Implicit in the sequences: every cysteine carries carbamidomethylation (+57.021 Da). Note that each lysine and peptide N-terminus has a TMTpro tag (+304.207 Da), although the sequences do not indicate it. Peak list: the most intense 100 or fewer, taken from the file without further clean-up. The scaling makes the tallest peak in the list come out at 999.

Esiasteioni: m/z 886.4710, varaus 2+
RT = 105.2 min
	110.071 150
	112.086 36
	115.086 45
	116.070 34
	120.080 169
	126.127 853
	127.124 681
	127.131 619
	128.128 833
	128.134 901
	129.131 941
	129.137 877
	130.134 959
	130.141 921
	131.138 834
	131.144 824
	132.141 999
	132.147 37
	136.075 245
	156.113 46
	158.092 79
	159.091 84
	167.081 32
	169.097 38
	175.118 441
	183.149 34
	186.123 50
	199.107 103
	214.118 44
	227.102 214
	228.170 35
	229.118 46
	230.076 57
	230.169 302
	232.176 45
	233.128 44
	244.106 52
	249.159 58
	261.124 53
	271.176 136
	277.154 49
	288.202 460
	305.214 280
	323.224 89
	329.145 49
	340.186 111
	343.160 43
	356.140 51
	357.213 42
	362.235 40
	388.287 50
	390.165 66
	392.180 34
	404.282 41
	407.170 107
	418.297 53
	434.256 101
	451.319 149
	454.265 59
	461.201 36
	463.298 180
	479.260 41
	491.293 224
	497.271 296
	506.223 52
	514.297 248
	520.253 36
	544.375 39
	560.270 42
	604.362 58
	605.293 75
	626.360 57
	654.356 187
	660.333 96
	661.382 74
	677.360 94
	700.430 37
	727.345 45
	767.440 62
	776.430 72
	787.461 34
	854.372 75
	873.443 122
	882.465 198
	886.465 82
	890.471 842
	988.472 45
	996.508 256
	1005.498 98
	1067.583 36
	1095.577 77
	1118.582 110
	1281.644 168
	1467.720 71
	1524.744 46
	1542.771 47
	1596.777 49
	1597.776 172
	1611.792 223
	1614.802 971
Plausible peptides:
#1 WYLDNVYPELR (prob. 0.99)
Elemental formula: C78[13C]7H123N17[15N]2O22
Bonds covered: 9 of 10
Protein: Polypeptide N-acetylgalactosaminyltransferase 2 (Galnt2, Q6PB93)
Protein's organism: Mus musculus
Precursor neutral mass: 1770.927 Da
Order not shown by the fragments: P8-E9
Interpreted peaks: y1 at 175.118 | y2 at 288.202 | y4 at 514.297 | y5 at 677.360 | y6 at 776.430 | y7 at 890.471 | y8 at 1005.498 | y9 at 1118.582 | y10 at 1281.644 | b1 at 491.293 | b2 at 654.356 | b3 at 767.440 | b4 at 882.465 | b5 at 996.508 | b6 at 1095.577 | y1-17 at 158.092 | y2-17 at 271.176 | y4-17 at 497.271 | y5-17 at 660.333 | y7-17 at 873.443 | y8-17 at 988.472 | b9-17 at 1467.720 | a1 at 463.298 | a2 at 626.360 | a6 at 1067.583 | parent^2 at 886.465 | internal NV-28 at 186.123 | internal PE-28 at 199.107 | internal NV at 214.118 | internal PE at 227.102 | internal LD at 229.118 | internal DN at 230.076 | internal YP-28 at 233.128 | internal YL-28 at 249.159 | internal YP at 261.124 | internal YL at 277.154 | internal DNV at 329.145 | internal PEL at 340.186 | internal LDN at 343.160 | internal YPE at 390.165 | internal YLD at 392.180 | internal YLDN at 506.223 | imm(R-17) at 112.086 | imm(Y) at 136.075 | imm(W) at 159.091 | whole tag at 305.214 | tag reporter at 126.127 | tag reporter at 127.124 | tag reporter at 127.131 | tag reporter at 128.128 | tag reporter at 128.134 | tag reporter at 129.131 | tag reporter at 129.137 | tag reporter at 130.134 | tag reporter at 130.141 | tag reporter at 131.138 | tag reporter at 131.144 | tag reporter at 132.141 | tag reporter at 132.147

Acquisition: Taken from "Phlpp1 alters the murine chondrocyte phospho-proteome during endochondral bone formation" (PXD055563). The sample comes from Mus musculus. The protein sample was treated with trypsin for digestion. Mass spectrometer: Orbitrap Fusion Lumos.